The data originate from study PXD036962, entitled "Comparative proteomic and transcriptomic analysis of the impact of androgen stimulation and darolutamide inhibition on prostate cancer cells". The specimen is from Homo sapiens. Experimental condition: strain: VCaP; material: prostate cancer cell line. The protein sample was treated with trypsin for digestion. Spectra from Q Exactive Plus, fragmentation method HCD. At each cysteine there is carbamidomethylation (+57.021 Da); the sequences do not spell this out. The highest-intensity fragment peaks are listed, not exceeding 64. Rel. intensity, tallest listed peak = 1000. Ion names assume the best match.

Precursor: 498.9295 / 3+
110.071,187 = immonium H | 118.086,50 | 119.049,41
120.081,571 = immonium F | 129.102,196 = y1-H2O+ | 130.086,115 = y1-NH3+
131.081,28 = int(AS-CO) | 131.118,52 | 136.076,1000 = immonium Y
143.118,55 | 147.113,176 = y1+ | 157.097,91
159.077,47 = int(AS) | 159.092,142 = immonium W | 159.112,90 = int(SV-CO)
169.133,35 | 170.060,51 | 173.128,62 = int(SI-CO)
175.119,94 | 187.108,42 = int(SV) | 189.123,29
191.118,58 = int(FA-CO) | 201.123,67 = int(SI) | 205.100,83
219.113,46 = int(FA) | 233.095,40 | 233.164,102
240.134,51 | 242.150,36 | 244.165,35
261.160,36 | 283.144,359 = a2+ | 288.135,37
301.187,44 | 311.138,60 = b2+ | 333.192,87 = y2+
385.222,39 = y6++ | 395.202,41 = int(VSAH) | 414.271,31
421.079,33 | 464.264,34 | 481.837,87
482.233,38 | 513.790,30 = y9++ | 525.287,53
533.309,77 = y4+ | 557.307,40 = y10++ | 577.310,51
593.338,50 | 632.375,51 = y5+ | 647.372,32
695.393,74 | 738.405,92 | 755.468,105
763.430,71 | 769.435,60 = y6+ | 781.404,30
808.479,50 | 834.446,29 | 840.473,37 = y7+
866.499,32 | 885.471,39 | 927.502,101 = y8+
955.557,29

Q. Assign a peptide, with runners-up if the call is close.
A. YFASVSAHVSIWK
Est. probability: 99%

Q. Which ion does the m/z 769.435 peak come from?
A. The ion y6+ gives the peak at m/z 769.435; it corresponds to the last 6 residues (HVSIWK), charge 1+.

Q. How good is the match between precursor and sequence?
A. The deviation from the calculated m/z of 498.9295 is 0.0 ppm.

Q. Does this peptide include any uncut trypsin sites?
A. No missed sites.

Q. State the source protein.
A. Solute carrier family 35 member E1 (SLC35E1, Q96K37), residues 120 to 132.